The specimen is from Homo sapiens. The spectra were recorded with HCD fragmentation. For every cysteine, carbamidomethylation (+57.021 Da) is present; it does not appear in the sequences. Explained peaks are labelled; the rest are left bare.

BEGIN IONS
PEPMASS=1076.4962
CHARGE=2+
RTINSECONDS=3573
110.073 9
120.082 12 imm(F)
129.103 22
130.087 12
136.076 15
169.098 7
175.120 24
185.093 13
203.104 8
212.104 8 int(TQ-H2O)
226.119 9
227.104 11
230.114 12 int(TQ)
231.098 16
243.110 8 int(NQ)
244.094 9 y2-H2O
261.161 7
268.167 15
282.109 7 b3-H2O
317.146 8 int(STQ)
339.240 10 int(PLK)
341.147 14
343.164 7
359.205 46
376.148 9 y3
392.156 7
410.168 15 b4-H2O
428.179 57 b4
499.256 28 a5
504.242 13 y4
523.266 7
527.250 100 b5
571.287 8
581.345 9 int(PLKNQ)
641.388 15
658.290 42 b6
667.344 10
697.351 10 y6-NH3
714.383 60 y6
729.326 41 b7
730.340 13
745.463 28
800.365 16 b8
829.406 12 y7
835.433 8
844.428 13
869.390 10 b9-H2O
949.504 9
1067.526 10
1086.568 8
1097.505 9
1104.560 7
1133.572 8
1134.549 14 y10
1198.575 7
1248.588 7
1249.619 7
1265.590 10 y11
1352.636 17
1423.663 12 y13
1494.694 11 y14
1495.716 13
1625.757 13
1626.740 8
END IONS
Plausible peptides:
  (pyro)-QSTQVMAASMSAFDPLKNQD	very strong
Mods: cyclisation to pyroglutamate on the N-terminus | Elemental formula: C90H142N24O33S2 | Monoisotopic mass: 2150.9613 Da | Precursor error: +7.7 ppm | Matched intensity: 54% | Bond coverage: 11 of 19 | Source protein: Protein TFG (TFG, Q92734) | Position in protein: 156-175 | Organism: Homo sapiens | Neutral mass: 2150.978 Da